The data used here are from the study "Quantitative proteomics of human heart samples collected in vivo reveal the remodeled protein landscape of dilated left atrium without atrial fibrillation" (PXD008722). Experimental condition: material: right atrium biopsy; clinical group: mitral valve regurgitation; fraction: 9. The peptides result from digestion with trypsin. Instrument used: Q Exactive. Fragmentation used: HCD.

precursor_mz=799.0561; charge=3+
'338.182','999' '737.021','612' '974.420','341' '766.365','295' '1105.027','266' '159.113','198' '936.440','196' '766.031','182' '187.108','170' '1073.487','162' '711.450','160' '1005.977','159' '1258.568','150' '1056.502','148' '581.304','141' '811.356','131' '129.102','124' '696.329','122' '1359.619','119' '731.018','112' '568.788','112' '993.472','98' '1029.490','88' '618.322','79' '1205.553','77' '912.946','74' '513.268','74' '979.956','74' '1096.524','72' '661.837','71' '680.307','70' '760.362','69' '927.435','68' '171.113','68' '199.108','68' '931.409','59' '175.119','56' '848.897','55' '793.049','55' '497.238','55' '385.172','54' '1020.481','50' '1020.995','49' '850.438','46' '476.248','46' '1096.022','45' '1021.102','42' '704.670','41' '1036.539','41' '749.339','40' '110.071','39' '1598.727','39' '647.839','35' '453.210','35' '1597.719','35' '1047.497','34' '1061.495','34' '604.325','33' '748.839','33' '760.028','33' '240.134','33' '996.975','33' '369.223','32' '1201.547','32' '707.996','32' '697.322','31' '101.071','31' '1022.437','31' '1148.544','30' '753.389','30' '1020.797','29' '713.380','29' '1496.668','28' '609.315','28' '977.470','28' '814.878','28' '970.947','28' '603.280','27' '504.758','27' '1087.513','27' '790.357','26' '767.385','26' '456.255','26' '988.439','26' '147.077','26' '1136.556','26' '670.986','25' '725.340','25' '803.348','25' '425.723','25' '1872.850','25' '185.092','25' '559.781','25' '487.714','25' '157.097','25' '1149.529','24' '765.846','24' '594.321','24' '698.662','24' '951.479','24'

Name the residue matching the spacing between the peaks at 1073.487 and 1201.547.
gap=128.060; residue=glutamine (Q); residue mass=128.059

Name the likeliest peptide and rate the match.
VSPTGEKVTHTGQVYDDKDYR
Est. probability: 0.99
Other contenders: none in contention

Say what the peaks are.
mz,ion
101.071,immonium Q
110.071,immonium H
157.097,int SP-CO
159.113,a2+
171.113,int PT-CO
175.119,y1+
185.092,int SP
187.108,b2+
199.108,int PT
338.182,y2+
385.172,int PTGE
453.210,y3+
487.714,y7++
513.268,int PTGEK
581.304,y4+
661.837,b13++
680.307,y11++
696.329,y5+
704.670,y18+++
737.021,y19+++
748.839,y12++
749.339,y12++ 13C
766.031,y20+++
766.365,y20+++ 13C
790.357,y13-H2O++
793.049,precursor-H2O+++
811.356,y6+
848.897,y14++
912.946,y15++
974.420,y7+
977.470,y16++
996.975,y17-H2O++
1005.977,y17++
1020.481,b19-H2O++
1029.490,b19++
1036.539,b10+
1047.497,y18-H2O++
1056.502,y18++
1073.487,y8+
1096.022,y19-H2O++
1096.524,y19-NH3++
1105.027,y19++
1148.544,y20++
1201.547,y9+
1258.568,y10+
1359.619,y11+
1496.668,y12+
1597.719,y13+
1598.727,y13+ 13C